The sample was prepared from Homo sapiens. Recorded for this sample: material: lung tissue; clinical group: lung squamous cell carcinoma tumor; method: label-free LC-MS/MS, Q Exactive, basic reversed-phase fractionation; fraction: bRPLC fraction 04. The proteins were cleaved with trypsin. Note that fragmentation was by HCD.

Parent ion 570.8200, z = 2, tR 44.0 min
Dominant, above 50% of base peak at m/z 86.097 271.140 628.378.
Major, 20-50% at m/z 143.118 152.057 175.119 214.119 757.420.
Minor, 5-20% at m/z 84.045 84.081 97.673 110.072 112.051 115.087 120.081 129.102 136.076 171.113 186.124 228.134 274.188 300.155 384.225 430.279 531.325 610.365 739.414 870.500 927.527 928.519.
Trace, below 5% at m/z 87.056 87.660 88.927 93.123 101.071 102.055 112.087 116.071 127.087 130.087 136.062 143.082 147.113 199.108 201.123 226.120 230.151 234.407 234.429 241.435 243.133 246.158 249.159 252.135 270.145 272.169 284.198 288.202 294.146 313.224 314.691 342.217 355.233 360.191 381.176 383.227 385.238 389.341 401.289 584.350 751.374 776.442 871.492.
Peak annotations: 175.119 y1 +R, 246.158 y2 +A, 430.279 y4 +AL, 531.325 y5 +T, 628.378 y6 +P, 314.691 y6^2+, 757.420 y7 +E, 870.500 y8 +L, 927.527 y9 +G, 214.119 b2 +(carb)-GL, 271.140 b3 +G, 384.225 b4 +L, 342.217 y3-NH3, 610.365 y6-H2O, 739.414 y7-H2O, 186.124 a2, 143.118 int. LG-CO, 171.113 int. LG, 199.108 int. PT, 243.133 int. LE, 252.135 int. PTA-H2O, 270.145 int. PTA, 284.198 int. LGL, 300.155 int. GLE, 383.227 int. PTAL, 84.045 Imm-E-H2O, 86.097 Imm-L/I, 102.055 Imm-E, 112.087 Imm-R-NH3
Candidate: (carb)-GLGLEPTALAR, near certain
Modifications: carbamylation on the N-terminus | Calculated mass: 1139.6299 Da | Mass error: -3.9 ppm | Share of listed intensity explained: 71% | Cleavages seen: 8 of 10 | From protein: Immunity-related GTPase family Q protein (IRGQ, Q8WZA9) | Position in protein: 519-529 | Observed mass: 1139.625 Da | Residues the ladder does not order: G1-L2, A8-L9